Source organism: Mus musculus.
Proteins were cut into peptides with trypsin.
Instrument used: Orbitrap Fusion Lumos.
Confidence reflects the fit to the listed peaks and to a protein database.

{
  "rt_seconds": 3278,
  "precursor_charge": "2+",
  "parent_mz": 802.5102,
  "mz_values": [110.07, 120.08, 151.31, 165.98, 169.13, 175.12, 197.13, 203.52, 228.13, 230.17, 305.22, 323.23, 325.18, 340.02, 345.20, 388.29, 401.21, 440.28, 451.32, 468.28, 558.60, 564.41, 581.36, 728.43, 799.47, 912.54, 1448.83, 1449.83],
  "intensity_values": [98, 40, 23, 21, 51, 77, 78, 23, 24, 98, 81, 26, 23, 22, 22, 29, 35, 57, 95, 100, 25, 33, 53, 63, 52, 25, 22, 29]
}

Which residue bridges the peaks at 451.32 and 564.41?
Observed 113.09, residue mass 113.08, matched to leucine or isoleucine (L/I).

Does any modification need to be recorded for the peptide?
Yes. To report: a TMTpro tag on the N-terminus and a TMTpro tag on K8.

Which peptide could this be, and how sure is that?
(+304.21)-YLFALQLK(+304.21)
Confidence: 99%

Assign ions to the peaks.
m/z 120.08: Imm-F
m/z 305.22: intact tag
m/z 440.28: a1
m/z 451.32: y1
m/z 468.28: b1
m/z 564.41: y2
m/z 581.36: b2
m/z 728.43: b3
m/z 799.47: b4
m/z 912.54: b5

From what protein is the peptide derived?
FERM, ARHGEF and pleckstrin domain-containing protein 2 (Farp2, Q91VS8), residues 138 to 145.

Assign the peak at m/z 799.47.
m/z 799.47 represents b4, namely the first 4 residues (YLFA), charge 1+.

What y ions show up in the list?
y1 and y2.

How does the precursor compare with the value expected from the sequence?
With a calculated m/z of 802.5070, the error comes to +4.0 ppm.